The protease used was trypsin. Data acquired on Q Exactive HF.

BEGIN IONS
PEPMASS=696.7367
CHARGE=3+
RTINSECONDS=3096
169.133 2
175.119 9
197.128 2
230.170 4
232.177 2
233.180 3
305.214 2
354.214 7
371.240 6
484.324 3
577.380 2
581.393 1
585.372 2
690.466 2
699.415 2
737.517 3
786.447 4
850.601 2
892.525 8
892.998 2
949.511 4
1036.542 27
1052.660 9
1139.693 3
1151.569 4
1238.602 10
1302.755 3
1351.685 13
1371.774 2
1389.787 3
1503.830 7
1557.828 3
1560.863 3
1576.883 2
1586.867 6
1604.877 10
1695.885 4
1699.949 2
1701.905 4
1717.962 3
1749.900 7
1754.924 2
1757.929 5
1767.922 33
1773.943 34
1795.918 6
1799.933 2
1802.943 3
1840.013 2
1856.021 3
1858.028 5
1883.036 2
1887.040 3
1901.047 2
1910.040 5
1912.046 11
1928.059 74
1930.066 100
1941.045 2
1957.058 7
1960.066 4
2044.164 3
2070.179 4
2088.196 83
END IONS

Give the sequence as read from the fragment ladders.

Precursor m/z 696.7367, charge 3+, neutral mass 2087.188 Da.

Series: y; read from: C-terminus; start: water plus a proton (19.018):
y1 175.119: +156.101 = R
y3 371.240: +196.121 = a gap that may be P + V (this step gives no order)
y4 484.324: +113.084 = L/I
y5 585.372: +101.048 = T
y6 699.415: +114.043 = N
y7 786.447: +87.032 = S
y8 949.511: +163.064 = Y
y9 1036.542: +87.031 = S
y10 1151.569: +115.027 = D
y11 1238.602: +87.033 = S
y12 1351.685: +113.083 = L/I
Mass difference, last y ion to MH+: 736.51 = K(+304.21) with the terminal +304.21

Beginning at a proton (1.007), read the b ions from the N-terminus:
b1 737.517: +736.510 = K(+304.21) with the terminal +304.21
b2 850.601: +113.084 = L/I
b4 1052.660: +202.059 = a gap that may be A + M, or D + S (this step gives no order)
b5 1139.693: +87.033 = S
b6 1302.755: +163.062 = Y
b7 1389.787: +87.032 = S
b8 1503.830: +114.043 = N
b9 1604.877: +101.047 = T
b10 1717.962: +113.085 = L/I
Subtract the last b ion from the whole peptide (MH+, less water): 352.22 = a gap (residues unknown)

Together the steps give [TMTpro]-K[TMTpro]LSDSYSNTL<gap 196.121>R, with each open stretch written as its mass. L = Leu or Ile.

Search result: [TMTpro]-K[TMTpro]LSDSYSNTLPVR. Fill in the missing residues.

The gap of 196.121 is PV, calculated 196.121.
Its calculated mass is 2087.187 Da, and the precursor gives 2087.188.

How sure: 99%
Peak labels:
mz,ion
175.119,y1
371.240,y3
484.324,y4
585.372,y5
699.415,y6
786.447,y7
949.511,y8
1036.542,y9
1151.569,y10
1238.602,y11
1351.685,y12
737.517,b1
850.601,b2
1052.660,b4
1139.693,b5
1302.755,b6
1389.787,b7
1503.830,b8
1604.877,b9
1717.962,b10
354.214,y3-NH3
1371.774,b7-H2O
1586.867,b9-H2O
1699.949,b10-H2O
1576.883,a9
2088.196,precursor
305.214,whole tag